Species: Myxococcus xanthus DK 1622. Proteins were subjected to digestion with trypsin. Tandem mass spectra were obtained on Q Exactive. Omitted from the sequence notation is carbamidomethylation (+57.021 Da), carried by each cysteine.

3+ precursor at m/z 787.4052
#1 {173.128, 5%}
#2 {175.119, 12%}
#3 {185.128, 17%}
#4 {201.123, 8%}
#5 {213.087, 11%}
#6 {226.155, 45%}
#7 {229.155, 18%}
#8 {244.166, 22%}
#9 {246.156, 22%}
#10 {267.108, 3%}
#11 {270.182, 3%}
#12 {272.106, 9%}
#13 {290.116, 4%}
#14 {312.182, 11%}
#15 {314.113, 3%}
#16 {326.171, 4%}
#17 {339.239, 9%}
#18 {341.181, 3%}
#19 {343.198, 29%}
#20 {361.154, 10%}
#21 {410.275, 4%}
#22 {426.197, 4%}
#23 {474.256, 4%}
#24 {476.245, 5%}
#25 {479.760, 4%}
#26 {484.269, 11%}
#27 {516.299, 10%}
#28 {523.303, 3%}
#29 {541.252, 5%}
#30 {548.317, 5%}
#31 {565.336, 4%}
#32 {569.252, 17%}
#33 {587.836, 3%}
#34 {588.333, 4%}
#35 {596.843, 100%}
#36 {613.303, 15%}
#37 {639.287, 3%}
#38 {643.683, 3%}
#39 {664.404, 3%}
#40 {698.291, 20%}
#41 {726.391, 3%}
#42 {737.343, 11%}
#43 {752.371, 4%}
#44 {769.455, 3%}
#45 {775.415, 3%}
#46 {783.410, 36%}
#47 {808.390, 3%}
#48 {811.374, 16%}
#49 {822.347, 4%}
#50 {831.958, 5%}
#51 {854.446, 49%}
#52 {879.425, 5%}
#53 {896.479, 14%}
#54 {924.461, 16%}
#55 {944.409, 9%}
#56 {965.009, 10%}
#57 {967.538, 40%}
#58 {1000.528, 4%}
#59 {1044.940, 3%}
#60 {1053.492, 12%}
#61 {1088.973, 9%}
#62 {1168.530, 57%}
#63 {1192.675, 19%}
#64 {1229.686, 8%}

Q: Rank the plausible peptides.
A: ASMAAHELLEDPKLAGLHTEAR [0.99]

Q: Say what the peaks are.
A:
175.119: y1
185.128: internal LA
213.087: internal DP
226.155: internal PK
246.156: y2
267.108: internal HE
272.106: b3-H2O
290.116: b3
339.239: internal PKL
341.181: internal DPK
361.154: b4
410.275: internal PKLA
476.245: y4
484.269: y9 2+
541.252: a6
548.317: y10 2+
569.252: b6
587.836: y11-H2O 2+
588.333: y11-NH3 2+
596.843: y11 2+
613.303: y5
698.291: b7
726.391: y6
775.415: y14 2+
783.410: y7
811.374: b8
831.958: y15 2+
854.446: y8
896.479: y16 2+
924.461: b9
965.009: y17 2+
967.538: y9
1000.528: y18 2+
1053.492: b10
1168.530: b11
1192.675: y11

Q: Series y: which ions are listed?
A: y1, y2, y4, y5, y6, y7, y8, y9, y10, y11, y14, y15, y16, y17 and y18.

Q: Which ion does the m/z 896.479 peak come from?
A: The peak at m/z 896.479 is the ion y16 2+, which here means the last 16 residues (ELLEDPKLAGLHTEAR), charge 2+.

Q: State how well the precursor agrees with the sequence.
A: Theoretical m/z = 787.4058, thus error = -0.7 ppm.